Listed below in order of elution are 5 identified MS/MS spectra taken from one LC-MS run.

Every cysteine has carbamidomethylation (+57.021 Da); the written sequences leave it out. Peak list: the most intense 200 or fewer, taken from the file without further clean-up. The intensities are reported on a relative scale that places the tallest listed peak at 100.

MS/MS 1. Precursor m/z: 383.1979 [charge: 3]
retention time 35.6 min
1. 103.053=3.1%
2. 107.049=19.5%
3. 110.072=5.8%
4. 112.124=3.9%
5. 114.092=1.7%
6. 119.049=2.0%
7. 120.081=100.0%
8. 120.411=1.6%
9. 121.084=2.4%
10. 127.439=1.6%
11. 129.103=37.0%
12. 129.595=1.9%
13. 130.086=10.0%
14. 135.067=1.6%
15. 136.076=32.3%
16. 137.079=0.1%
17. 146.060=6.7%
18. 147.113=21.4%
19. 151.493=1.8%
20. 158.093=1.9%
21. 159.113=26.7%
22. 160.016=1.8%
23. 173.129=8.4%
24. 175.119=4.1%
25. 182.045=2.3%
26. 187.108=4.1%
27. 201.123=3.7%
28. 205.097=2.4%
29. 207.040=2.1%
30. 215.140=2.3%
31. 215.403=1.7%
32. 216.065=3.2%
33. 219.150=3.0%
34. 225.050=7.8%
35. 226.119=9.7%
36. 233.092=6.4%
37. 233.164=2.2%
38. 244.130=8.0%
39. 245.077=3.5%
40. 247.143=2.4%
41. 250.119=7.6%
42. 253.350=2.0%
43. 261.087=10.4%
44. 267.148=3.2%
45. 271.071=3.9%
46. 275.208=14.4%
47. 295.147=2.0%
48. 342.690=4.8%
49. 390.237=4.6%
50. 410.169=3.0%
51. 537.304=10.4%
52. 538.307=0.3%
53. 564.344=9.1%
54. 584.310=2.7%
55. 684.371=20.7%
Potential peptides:
  NYSVFFDKK, probability 99%
Matched peaks:
mz,ion
147.113,y_1
275.208,y_2
390.237,y_3
537.304,y_4
684.371,y_5
342.690,y_5++
129.103,y_1-H2O
130.086,y_1-NH3
129.595,y_2-NH3++
187.108,y_3-NH3++
261.087,b_2-NH3
250.119,a_2
219.150,VF-CO internal
244.130,DK internal
247.143,VF internal
410.169,FFD internal
120.081,imm. F
136.076,imm. Y
121.084,imm. F isotope
137.079,imm. Y isotope
538.307,y_4 isotope

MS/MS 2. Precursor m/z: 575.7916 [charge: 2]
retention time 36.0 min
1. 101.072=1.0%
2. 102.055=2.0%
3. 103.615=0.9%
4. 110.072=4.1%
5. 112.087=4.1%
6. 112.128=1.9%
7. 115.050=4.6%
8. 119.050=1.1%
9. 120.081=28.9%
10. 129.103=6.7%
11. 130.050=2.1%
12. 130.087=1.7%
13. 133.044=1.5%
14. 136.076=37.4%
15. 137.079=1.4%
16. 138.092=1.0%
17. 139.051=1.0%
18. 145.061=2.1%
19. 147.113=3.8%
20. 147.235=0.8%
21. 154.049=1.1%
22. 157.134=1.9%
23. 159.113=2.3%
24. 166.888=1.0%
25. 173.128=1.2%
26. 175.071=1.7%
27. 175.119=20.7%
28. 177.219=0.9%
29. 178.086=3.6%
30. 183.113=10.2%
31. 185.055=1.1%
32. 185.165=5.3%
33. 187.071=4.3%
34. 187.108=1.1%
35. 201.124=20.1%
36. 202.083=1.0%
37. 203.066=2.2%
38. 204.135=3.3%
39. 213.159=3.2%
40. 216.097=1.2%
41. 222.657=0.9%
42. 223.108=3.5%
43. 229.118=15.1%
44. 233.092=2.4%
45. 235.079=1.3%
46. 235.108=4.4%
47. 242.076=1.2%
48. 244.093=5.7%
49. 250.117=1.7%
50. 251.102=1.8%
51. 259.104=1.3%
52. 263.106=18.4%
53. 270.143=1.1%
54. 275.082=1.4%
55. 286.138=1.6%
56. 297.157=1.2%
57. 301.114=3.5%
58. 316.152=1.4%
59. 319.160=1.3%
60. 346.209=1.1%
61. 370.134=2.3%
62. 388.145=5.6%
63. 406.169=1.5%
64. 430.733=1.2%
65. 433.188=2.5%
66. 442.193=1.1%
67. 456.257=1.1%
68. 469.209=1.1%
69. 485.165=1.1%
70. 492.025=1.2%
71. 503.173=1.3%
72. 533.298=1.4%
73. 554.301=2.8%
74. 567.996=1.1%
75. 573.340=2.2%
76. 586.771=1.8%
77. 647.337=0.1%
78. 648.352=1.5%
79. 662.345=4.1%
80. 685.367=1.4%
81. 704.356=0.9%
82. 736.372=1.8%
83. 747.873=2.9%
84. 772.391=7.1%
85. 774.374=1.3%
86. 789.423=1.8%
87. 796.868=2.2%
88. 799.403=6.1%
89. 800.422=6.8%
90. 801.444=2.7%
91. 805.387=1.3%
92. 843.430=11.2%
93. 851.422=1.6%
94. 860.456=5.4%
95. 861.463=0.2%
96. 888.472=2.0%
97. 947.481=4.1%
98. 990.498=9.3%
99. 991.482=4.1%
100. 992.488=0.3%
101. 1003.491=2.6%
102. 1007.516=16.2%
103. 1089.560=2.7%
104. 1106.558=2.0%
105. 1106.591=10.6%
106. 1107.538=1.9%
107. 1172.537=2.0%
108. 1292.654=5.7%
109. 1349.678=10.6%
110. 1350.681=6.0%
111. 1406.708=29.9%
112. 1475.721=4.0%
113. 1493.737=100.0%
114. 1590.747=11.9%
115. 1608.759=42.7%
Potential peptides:
  FDSDIVQAAGK, probability 90%
Matched peaks:
mz,ion
147.113,y_1
204.135,y_2
346.209,y_4
573.340,y_6
801.444,y_8
888.472,y_9
1003.491,y_10
263.106,b_2
805.387,b_7
129.103,y_1-H2O
130.087,y_1-NH3
187.108,y_2-NH3
235.108,a_2
101.072,imm. Q
120.081,imm. F
Probably co-isolated: IDSGGGEVFASEEIRR, 3+, precursor 574.62. Ions: y_1 175.119, b_2 229.118, b_3 316.152, y_6 789.423, y_7 860.456, y_9 1106.591, y_11 1292.654, y_12 1349.678, y_13 1406.708, y_14 1493.737, y_15 1608.759

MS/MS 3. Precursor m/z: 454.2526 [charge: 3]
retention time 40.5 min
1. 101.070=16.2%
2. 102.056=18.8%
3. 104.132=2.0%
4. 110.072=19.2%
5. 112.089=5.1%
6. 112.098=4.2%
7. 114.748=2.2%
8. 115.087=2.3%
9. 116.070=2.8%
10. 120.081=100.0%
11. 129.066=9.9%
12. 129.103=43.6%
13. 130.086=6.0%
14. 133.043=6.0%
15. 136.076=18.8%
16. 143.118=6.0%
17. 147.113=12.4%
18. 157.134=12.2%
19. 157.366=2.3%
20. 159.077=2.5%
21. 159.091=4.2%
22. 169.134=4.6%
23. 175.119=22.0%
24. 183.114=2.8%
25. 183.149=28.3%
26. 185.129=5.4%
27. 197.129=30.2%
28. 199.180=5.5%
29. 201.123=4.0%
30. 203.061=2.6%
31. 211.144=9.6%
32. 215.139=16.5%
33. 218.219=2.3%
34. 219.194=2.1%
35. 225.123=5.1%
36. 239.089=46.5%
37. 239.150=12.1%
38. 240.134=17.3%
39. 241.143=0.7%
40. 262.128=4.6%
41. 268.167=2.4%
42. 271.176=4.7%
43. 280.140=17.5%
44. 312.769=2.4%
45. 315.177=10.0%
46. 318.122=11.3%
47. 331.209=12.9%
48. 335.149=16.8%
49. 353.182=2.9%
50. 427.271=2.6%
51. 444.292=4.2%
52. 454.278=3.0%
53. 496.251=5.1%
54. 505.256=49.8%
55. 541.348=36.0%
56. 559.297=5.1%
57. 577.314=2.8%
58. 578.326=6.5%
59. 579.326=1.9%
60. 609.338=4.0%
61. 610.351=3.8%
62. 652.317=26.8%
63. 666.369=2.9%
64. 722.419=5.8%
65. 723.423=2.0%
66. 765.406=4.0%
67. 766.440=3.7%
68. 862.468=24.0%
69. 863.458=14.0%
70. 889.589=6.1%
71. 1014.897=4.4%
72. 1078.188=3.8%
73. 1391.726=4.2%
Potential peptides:
  EIQKPIFGICR, probability 99%
Matched peaks:
mz,ion
175.119,y_1
335.149,y_2
505.256,y_4
652.317,y_5
765.406,y_6
862.468,y_7
318.122,y_2-NH3
225.123,b_2-H2O
353.182,b_3-H2O
241.143,b_4-H2O++
578.326,b_5-H2O
102.056,a_1
215.139,a_2
101.070,imm. Q
120.081,imm. F
133.043,imm. C(cam)
579.326,b_5-H2O isotope

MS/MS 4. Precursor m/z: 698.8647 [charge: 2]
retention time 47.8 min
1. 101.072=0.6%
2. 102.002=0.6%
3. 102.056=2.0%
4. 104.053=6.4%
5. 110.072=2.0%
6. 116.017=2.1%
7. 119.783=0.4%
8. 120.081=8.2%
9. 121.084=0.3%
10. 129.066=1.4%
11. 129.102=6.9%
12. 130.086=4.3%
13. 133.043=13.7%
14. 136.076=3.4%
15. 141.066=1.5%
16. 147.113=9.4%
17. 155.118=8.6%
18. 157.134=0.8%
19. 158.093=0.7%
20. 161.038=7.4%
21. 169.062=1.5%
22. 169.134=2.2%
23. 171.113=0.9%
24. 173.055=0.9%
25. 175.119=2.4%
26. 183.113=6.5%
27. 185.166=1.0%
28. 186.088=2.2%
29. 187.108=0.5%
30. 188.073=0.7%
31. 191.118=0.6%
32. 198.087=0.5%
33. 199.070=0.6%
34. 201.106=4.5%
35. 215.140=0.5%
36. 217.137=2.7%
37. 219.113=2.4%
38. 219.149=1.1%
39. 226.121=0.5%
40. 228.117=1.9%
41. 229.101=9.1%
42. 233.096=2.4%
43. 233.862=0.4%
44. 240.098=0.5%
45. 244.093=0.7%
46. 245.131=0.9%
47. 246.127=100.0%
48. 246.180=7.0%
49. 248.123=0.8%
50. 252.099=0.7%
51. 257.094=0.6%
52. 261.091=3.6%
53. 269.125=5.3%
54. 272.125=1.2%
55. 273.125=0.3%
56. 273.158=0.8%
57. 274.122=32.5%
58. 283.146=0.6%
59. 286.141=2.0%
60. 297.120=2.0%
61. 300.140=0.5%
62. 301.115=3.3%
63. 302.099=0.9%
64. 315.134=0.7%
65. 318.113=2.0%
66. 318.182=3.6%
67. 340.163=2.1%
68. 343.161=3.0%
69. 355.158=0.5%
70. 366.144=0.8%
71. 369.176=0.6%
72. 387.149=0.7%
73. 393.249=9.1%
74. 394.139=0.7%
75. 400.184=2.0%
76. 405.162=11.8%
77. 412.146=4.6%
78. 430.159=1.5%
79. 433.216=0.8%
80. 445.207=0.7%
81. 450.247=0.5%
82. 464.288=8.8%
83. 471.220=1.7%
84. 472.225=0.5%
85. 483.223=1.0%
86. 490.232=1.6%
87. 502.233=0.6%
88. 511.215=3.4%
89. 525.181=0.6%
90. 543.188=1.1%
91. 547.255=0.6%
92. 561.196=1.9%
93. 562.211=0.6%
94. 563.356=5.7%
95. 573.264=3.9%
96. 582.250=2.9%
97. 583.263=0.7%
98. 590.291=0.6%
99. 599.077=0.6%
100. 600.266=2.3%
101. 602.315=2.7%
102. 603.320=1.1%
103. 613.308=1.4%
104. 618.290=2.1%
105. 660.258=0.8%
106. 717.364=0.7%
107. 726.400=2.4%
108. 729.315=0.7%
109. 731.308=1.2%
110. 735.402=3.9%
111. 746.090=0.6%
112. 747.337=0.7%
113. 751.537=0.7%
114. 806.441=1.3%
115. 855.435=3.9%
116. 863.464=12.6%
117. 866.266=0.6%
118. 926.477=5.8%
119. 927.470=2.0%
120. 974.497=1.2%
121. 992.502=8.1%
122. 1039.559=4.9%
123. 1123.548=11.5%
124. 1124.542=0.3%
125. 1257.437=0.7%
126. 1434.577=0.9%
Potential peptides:
  ANTAIAEIYFQR, probability 90%
Matched peaks:
mz,ion
175.119,y_1
450.247,y_3
613.308,y_4
726.400,y_5
855.435,y_6
926.477,y_7
1039.559,y_8
186.088,b_2
433.216,y_3-NH3
169.062,b_2-NH3
269.125,b_3-H2O
340.163,b_4-H2O
158.093,a_2
101.072,imm. Q
102.056,imm. E
120.081,imm. F
136.076,imm. Y
121.084,imm. F isotope
Probably co-isolated: CLMEGAGDVAFVK, 2+, precursor 698.84. Ions: y_1 147.113, y_2 246.180, b_2 274.122, y_3 393.249, b_3 405.162, y_4 464.288, y_5 563.356, y_7 735.402, y_8 806.441, y_9 863.464, y_10 992.502, y_11 1123.548

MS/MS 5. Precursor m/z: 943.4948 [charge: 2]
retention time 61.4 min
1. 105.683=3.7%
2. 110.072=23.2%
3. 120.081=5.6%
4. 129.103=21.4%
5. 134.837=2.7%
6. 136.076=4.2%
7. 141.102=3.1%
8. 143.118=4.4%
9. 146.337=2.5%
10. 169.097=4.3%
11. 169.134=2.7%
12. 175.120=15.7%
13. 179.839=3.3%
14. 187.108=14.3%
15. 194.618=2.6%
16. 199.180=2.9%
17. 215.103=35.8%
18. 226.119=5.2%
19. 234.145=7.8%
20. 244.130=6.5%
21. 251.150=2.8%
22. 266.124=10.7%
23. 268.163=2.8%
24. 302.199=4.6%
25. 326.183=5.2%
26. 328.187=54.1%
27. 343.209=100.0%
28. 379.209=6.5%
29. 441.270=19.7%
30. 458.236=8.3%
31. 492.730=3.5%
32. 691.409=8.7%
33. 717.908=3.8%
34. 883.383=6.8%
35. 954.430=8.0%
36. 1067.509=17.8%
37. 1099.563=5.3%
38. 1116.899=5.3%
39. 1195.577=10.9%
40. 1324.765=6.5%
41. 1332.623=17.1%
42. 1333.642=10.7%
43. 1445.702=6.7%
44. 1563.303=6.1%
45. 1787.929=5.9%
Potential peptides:
  DVLLIHQIAFYDDPAR, probability 99%
Matched peaks:
mz,ion
175.120,y_1
343.209,y_3
458.236,y_4
883.383,y_7
954.430,y_8
1067.509,y_9
1195.577,y_10
1332.623,y_11
1445.702,y_12
215.103,b_2
328.187,b_3
441.270,b_4
691.409,b_6
326.183,y_3-NH3
187.108,a_2
141.102,PA-CO internal
169.097,PA internal
251.150,IH internal
266.124,HQ internal
379.209,IHQ internal
110.072,imm. H
120.081,imm. F
136.076,imm. Y

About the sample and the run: Protein digestion was performed with trypsin. The instrument in this experiment was Q Exactive.